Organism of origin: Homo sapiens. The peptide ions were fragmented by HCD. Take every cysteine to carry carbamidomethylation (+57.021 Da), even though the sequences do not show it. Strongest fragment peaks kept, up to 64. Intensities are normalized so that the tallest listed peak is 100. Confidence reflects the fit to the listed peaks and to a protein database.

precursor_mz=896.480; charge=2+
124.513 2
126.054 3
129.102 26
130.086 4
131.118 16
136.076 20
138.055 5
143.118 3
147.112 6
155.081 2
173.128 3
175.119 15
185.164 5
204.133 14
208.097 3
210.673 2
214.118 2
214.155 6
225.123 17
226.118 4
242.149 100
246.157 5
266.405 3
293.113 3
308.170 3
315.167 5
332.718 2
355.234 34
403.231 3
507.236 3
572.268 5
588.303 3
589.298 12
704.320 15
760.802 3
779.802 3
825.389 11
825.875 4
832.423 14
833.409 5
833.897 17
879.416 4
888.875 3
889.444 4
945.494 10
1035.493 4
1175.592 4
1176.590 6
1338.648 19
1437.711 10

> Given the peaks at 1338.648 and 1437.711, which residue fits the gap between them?
The gap is 99.063, which matches valine (V), residue mass 99.068.

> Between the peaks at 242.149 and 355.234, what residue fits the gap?
Spacing 113.085 -> leucine or isoleucine (L/I), residue mass 113.084.

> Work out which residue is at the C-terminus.
Lysine, i.e. K.

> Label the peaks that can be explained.
y1-H2O = 129.102, y1-NH3 = 130.086, immonium Y = 136.076, y1 = 147.112, y2 = 204.133, a2 = 214.155, b2-NH3 = 225.123, b2 = 242.149, int. YE = 293.113, y3-H2O = 315.167, b3 = 355.234, y5-NH3 = 572.268, y10++ = 588.303, y5 = 589.298, y6 = 704.320, y7 = 832.423, y8 = 945.494, y10 = 1175.592, y10 isotope = 1176.590, y11 = 1338.648, y12 = 1437.711

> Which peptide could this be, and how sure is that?
IQIVYETLKDQQEGK (almost certain)

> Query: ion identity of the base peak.
The peak at m/z 242.149 belongs to b2, i.e. the first 2 residues (IQ), charge 1+.

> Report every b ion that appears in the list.
b2 and b3.

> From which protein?
ATP-dependent RNA helicase DDX1 (DDX1, Q92499), residues 61 to 75.